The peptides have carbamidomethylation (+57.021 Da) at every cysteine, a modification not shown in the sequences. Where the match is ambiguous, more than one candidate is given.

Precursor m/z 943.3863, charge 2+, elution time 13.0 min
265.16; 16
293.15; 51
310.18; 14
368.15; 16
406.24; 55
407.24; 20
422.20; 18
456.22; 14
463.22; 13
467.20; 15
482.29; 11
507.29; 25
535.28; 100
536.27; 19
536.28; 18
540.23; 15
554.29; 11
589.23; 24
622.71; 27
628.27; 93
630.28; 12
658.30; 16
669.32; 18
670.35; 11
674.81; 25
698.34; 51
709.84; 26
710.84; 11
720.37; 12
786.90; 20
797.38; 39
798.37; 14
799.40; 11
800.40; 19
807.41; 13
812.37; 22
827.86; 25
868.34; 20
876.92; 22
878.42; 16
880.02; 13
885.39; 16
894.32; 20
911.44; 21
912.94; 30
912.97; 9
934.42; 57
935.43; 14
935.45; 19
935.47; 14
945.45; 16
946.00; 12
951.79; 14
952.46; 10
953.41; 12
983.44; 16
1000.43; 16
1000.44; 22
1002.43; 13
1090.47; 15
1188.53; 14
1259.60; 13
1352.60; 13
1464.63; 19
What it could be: {"YEIEYTSDEKPYSM(+15.99)D": "99%"}
PTMs: oxidation on M14
Calculated monoisotopic mass: 1884.7611 Da
Explained intensity: 48%
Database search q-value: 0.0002
Precursor neutral mass: 1884.758 Da
Stretches of unproven order: Y1-E2, E9-K10, P11-Y12, S13-M14
Fragment ions: 368.15 y3 +SM(+15.99)D, 628.27 y5 +PY, 885.39 y7 +EK, 1000.44 y8 +D, 1188.53 y10 +TS, 797.38 y13++ +IEY, 293.15 b2 +YE, 406.24 b3 +I, 535.28 b4 +E, 698.34 b5 +Y, 799.40 b6 +T, 876.92 b14++, 265.16 a2, 507.29 a4, 868.34 y7-NH3 or b7-H2O, 983.44 b8-H2O or y8-NH3, 934.42 parent-H2O++, 407.24 b3 isotope, 536.27 b4 isotope

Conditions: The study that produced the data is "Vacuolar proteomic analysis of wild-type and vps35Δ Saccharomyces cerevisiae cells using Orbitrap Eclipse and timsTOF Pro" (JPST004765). Organism: Saccharomyces cerevisiae. Label-free proteomics of vacuoles isolated from wild-type and vps35Δ (retromer-deficient) Saccharomyces cerevisiae BY4741 cells harvested at stationary phase. The aim is to identify retromer cargoes that accumulate on vacuoles when retromer fails and that promote vacuolar membrane curvature linked to lipid droplet degradation. The sample: strain: BY4741; material: isolated vacuoles; genotype: wild type; time: stationary phase. The digesting enzyme was trypsin. Expect fragment mass errors of up to 0.5 m/z.